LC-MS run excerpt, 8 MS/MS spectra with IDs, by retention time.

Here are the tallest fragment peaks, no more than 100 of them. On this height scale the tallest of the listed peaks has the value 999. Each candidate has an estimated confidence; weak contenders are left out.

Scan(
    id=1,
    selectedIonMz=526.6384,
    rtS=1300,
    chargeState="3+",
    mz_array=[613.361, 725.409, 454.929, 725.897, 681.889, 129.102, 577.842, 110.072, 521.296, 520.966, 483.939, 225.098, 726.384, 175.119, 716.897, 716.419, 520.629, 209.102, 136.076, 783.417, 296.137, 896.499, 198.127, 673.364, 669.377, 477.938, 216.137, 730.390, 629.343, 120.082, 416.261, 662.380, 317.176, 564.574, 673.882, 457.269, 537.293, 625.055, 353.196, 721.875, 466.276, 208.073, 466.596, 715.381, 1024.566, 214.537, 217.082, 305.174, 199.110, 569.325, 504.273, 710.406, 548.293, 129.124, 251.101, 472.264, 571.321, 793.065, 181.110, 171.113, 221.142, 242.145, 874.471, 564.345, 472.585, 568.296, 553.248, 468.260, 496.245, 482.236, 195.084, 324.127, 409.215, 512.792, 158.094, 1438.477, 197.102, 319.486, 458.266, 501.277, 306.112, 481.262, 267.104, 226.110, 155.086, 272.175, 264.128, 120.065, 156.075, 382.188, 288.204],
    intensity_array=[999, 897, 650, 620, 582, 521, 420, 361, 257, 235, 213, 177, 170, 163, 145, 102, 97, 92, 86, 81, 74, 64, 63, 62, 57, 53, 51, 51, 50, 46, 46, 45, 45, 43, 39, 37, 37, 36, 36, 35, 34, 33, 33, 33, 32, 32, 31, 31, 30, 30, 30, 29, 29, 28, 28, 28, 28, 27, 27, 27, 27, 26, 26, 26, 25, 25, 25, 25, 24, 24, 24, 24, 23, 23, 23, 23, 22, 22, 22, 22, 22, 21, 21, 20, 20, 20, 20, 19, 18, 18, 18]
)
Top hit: KSHALQLNNRQIR, near certain
Fragment matches: [(175.119, "y1"), (288.204, "y2"), (416.261, "y3"), (457.269, "y7(2+)"), (521.296, "y8(2+)"), (577.842, "y9(2+)"), (613.361, "y10(2+)"), (681.889, "y11(2+)"), (454.929, "y11(3+)"), (725.409, "y12(2+)"), (483.939, "y12(3+)"), (216.137, "b2"), (353.196, "b3"), (158.094, "y1-17"), (669.377, "y5-17"), (783.417, "y6-17"), (896.499, "y7-17"), (1024.566, "y8-17"), (512.792, "y8-17(2+)"), (569.325, "y9-17(2+)"), (673.364, "y11-17(2+)"), (716.897, "y12-17(2+)"), (198.127, "b2-18"), (199.110, "b2-17"), (520.629, "precursor-18(3+)"), (520.966, "precursor-17(3+)"), (181.110, "HA-28 internal"), (197.102, "SH-28 internal"), (209.102, "HA internal"), (225.098, "SH internal"), (296.137, "SHA internal"), (110.072, "imm(H)")]

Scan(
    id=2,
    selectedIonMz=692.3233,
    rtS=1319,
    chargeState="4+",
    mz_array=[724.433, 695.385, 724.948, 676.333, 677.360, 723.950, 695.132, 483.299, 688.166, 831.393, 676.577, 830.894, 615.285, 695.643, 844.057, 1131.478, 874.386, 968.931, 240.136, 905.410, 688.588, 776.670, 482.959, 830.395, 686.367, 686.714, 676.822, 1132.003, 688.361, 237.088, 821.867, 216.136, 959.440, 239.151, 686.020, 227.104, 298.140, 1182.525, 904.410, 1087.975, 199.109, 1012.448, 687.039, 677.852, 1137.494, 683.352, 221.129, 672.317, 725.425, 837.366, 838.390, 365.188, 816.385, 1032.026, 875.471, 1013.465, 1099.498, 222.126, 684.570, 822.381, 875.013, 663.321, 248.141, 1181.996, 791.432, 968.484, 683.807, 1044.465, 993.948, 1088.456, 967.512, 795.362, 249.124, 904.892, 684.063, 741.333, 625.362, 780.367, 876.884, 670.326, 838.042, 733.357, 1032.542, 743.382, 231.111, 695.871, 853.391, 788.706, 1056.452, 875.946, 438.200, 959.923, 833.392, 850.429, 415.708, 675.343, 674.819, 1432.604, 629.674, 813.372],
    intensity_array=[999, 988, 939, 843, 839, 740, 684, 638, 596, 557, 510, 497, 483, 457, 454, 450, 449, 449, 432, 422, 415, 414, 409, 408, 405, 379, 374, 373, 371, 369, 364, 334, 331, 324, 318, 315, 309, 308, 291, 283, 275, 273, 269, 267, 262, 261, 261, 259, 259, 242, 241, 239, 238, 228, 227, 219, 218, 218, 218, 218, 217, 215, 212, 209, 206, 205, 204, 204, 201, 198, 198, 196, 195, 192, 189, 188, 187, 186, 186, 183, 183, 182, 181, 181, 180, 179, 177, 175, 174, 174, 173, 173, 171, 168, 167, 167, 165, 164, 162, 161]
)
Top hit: KQFTSSTSYNRGDSTFESKSYKM(+15.99)A, near certain
Fragment matches: [(237.088, "y2"), (365.188, "y3"), (615.285, "y5"), (743.382, "y6"), (830.395, "y7"), (415.708, "y7(2+)"), (959.440, "y8"), (993.948, "y17(2+)"), (1044.465, "y18(2+)"), (1087.975, "y19(2+)"), (1131.478, "y20(2+)"), (837.366, "y22(3+)"), (780.367, "b14(2+)"), (830.894, "b15(2+)"), (904.410, "b16(2+)"), (968.931, "b17(2+)"), (1012.448, "b18(2+)"), (844.057, "b22(3+)"), (813.372, "y7-17"), (1099.498, "y20-64(2+)"), (239.151, "b2-18"), (240.136, "b2-17"), (1013.465, "b9-17"), (670.326, "b12-18(2+)"), (821.867, "b15-18(2+)"), (822.381, "b15-17(2+)"), (959.923, "b17-18(2+)"), (831.393, "b15(2+) iso1")]

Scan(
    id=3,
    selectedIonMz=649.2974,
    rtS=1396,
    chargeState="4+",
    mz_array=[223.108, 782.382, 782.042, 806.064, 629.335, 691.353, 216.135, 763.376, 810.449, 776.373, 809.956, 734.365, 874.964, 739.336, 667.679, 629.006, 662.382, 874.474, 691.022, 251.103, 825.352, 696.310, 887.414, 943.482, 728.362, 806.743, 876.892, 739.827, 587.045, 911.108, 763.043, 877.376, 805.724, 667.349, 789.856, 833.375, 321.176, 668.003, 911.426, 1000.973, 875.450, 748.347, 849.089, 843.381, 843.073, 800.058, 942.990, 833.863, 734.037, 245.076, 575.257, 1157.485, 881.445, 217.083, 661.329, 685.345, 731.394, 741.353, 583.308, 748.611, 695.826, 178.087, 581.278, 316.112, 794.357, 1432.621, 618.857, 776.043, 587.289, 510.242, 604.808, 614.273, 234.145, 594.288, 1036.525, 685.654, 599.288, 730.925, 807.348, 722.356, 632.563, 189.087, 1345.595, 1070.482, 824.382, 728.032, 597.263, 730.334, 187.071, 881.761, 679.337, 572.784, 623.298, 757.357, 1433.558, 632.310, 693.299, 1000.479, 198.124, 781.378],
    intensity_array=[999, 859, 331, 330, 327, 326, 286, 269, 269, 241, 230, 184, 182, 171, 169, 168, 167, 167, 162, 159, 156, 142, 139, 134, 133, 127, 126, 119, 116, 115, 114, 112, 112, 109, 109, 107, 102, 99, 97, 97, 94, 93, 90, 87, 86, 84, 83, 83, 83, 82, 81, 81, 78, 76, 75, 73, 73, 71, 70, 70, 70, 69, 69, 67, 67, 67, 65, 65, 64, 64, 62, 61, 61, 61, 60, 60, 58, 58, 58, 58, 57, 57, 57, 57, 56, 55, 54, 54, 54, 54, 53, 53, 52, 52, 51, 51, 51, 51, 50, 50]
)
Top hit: SYSKQFTSSTSYNRGDSTFESKS, near certain
Fragment matches: [(234.145, "y2"), (321.176, "y3"), (614.273, "y11(2+)"), (695.826, "y12(2+)"), (739.336, "y13(2+)"), (789.856, "y14(2+)"), (833.375, "y15(2+)"), (876.892, "y16(2+)"), (782.042, "y21(3+)"), (251.103, "b2"), (594.288, "b5"), (741.353, "b6"), (216.135, "y2-18"), (730.334, "y13-18(2+)"), (824.382, "b7-18"), (911.426, "b8-18"), (223.108, "a2"), (782.382, "y21(3+) iso1")]

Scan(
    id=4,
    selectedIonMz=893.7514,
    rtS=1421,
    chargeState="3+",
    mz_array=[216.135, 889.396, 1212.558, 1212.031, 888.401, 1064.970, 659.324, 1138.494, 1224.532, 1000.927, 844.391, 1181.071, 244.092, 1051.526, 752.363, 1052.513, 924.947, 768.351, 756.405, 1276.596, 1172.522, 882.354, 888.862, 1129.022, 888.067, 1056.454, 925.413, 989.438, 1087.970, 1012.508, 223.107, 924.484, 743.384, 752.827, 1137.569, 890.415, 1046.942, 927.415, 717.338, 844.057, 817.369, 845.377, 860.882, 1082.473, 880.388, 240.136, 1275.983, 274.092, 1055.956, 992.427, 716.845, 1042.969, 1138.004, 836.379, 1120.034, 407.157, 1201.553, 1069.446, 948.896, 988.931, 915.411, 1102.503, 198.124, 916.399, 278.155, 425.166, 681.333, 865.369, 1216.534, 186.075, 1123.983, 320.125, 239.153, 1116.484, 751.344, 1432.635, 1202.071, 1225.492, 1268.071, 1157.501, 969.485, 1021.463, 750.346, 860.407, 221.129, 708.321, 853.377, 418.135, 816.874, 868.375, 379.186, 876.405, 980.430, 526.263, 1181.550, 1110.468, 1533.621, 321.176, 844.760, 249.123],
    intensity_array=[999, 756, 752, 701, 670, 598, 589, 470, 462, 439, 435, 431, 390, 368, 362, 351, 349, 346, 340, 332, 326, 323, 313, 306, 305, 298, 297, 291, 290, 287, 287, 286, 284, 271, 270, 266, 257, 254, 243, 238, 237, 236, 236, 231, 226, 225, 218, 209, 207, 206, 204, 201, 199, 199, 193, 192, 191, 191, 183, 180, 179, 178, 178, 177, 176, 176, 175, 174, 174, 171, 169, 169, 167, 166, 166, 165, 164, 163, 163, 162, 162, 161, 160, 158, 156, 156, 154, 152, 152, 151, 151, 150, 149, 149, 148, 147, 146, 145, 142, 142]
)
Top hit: KQFTSSTSYNRGDSTFESKSYKM, very likely
Fragment matches: [(278.155, "y2"), (743.384, "y6"), (768.351, "y13(2+)"), (1087.970, "y19(2+)"), (1138.494, "y20(2+)"), (1212.031, "y21(2+)"), (1120.034, "b20(2+)"), (1201.553, "b21(2+)"), (1102.503, "y9-18"), (816.874, "y14-17(2+)"), (992.427, "y17-17(2+)"), (239.153, "b2-18"), (240.136, "b2-17"), (888.067, "precursor-17(3+)"), (817.369, "y14-17(2+) iso1"), (888.401, "precursor-17(3+) iso1")]

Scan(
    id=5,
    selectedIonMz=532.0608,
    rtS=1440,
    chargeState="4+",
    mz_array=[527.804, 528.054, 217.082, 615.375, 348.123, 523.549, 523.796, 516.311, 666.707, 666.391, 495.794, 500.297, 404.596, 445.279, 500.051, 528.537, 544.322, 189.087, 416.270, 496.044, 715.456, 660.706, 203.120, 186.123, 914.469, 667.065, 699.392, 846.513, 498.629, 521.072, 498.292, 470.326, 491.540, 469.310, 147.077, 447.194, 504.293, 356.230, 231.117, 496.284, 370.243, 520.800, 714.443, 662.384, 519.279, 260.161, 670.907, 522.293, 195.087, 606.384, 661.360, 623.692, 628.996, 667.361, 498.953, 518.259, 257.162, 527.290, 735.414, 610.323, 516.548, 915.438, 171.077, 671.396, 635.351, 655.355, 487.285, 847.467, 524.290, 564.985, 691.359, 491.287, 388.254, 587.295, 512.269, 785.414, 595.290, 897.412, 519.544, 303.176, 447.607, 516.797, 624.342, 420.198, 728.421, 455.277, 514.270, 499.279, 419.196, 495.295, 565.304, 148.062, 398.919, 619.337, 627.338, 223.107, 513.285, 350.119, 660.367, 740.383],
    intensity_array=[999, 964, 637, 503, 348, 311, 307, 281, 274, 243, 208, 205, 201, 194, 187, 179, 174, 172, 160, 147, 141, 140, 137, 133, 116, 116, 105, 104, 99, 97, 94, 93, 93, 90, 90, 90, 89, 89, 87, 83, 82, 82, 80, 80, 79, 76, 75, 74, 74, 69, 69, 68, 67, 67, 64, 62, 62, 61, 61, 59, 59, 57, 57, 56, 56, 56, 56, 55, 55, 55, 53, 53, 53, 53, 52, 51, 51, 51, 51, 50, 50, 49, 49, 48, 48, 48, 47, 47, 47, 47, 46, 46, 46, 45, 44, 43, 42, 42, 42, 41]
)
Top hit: KERELEEARKKLAQIRQ, near certain
Fragment matches: [(147.077, "y1"), (303.176, "y2"), (416.270, "y3"), (544.322, "y4"), (606.384, "y10(2+)"), (404.596, "y10(3+)"), (670.907, "y11(2+)"), (447.607, "y11(3+)"), (666.391, "y16(3+)"), (785.414, "b6"), (914.469, "b7"), (635.351, "b10(2+)"), (699.392, "b11(2+)"), (504.293, "b12(3+)"), (527.290, "y4-17"), (662.384, "y11-17(2+)"), (527.804, "precursor-17(4+)"), (528.054, "precursor-17(4+) iso1")]

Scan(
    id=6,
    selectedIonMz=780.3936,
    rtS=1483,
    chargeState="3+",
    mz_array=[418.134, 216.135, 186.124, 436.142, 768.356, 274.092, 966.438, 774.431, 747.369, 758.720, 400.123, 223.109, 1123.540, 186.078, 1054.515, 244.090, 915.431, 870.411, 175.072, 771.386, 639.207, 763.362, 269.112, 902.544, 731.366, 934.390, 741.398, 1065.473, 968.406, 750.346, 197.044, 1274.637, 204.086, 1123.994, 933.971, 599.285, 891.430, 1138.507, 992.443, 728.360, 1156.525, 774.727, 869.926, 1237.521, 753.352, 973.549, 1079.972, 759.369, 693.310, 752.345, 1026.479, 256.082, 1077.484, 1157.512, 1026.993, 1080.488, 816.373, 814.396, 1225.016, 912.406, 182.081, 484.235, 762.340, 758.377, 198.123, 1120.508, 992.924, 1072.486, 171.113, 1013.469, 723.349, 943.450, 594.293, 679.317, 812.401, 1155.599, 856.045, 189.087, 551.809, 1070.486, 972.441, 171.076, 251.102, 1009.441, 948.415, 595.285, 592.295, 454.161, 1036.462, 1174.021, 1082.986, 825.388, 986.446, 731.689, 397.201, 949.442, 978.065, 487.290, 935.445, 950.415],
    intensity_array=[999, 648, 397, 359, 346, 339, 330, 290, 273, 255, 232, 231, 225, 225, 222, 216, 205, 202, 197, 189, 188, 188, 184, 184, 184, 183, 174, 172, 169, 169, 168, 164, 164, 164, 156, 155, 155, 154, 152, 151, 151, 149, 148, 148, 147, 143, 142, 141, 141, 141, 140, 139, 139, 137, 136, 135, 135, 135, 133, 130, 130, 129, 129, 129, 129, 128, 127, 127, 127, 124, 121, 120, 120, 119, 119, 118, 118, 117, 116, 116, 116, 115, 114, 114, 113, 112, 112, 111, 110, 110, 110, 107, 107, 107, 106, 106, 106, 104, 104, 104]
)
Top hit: VGMGQKDSYVGDEAQSKRGILT, very likely
Fragment matches: [(902.544, "y8"), (487.290, "y9(2+)"), (551.809, "y10(2+)"), (1274.637, "y12"), (812.401, "y15(2+)"), (869.926, "y16(2+)"), (933.971, "y17(2+)"), (728.360, "y20(3+)"), (747.369, "y21(3+)"), (966.438, "b9"), (1237.521, "b12"), (948.415, "b9-18"), (774.727, "precursor-17(3+)")]

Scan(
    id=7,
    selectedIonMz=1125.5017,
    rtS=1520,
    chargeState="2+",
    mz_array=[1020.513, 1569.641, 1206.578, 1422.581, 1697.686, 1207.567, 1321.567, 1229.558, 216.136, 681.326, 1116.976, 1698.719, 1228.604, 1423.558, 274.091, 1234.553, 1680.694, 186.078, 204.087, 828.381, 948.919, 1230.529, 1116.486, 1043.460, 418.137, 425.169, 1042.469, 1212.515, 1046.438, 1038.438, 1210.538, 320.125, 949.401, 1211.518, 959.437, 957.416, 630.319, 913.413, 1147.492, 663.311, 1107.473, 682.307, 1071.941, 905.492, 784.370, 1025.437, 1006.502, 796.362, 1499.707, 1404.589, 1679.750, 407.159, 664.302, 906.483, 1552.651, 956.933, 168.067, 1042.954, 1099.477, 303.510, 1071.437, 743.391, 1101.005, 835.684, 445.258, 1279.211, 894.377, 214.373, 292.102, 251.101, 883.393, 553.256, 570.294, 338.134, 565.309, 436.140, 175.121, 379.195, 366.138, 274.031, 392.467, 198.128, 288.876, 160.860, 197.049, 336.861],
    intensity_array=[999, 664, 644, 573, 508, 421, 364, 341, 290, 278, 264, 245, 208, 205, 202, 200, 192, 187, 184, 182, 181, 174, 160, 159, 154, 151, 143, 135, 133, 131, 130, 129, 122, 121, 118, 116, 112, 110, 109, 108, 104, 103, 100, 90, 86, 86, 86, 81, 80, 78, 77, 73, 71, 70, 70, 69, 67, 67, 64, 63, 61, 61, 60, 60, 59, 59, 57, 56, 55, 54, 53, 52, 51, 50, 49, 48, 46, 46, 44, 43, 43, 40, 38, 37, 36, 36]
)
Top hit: SSYSKQFTSSTSYNRGDSTF, near certain
Fragment matches: [(682.307, "y6"), (796.362, "y7"), (959.437, "y8"), (1046.438, "y9"), (1147.492, "y10"), (1234.553, "y11"), (1321.567, "y12"), (913.413, "y16(2+)"), (956.933, "y17(2+)"), (338.134, "b3"), (425.169, "b4"), (553.256, "b5"), (681.326, "b6"), (828.381, "b7"), (948.919, "b17(2+)"), (1042.954, "b19(2+)"), (1404.589, "y13-18"), (1552.651, "y14-17"), (1679.750, "y15-18"), (1680.694, "y15-17"), (320.125, "b3-18"), (407.159, "b4-18"), (663.311, "b6-18"), (664.302, "b6-17"), (1116.486, "precursor-18(2+)"), (1116.976, "precursor-17(2+)"), (379.195, "YSK internal"), (1043.460, "b19(2+) iso1")]

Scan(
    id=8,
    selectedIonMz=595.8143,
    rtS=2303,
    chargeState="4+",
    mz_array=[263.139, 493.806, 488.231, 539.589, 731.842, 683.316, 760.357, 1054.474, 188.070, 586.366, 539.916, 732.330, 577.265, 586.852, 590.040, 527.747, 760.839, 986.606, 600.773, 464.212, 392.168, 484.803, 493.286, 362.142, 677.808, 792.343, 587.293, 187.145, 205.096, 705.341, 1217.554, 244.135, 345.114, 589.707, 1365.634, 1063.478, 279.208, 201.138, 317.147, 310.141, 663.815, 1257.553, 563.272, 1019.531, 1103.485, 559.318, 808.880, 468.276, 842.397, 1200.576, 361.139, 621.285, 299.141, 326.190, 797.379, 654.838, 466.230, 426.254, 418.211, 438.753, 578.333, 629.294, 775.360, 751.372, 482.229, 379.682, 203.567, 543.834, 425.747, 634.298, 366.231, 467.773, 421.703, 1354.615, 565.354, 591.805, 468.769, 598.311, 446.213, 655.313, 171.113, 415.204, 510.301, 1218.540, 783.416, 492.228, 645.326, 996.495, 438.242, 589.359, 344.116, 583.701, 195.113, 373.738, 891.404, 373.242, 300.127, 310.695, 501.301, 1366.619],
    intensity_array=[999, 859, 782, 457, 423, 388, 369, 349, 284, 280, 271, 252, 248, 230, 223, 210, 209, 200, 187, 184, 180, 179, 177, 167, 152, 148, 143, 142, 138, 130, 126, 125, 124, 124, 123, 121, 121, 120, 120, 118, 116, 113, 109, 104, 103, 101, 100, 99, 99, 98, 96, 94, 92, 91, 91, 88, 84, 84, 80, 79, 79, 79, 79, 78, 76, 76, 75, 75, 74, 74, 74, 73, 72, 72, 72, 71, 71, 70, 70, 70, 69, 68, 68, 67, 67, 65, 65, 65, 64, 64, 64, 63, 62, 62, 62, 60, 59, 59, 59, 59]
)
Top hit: KTIDDLEEKLAQAKEENVGLH, very likely
Fragment matches: [(797.379, "y7"), (996.495, "y9"), (598.311, "y11(2+)"), (654.838, "y12(2+)"), (783.416, "y14(2+)"), (751.372, "y20(3+)"), (464.212, "b8-17(2+)"), (1019.531, "b18-17(2+)")]

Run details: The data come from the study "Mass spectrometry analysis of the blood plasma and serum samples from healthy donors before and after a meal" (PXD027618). The sample under study is from Homo sapiens. Healthy donors gave serum before a meal and 3, 5, 7 and 9 h after a meal to follow how microbiota-derived (non-human) peptides in the bloodstream change over time after food intake. Serum peptidomes were searched against a combined human and human-microbiota protein database. The sample: material: blood serum; clinical group: healthy; extract: endogenous peptides (below 10 kDa ultrafiltrate, C18 desalted). Sample preparation did not include digestion with a protease. Measurements were performed with Q Exactive HF as the instrument.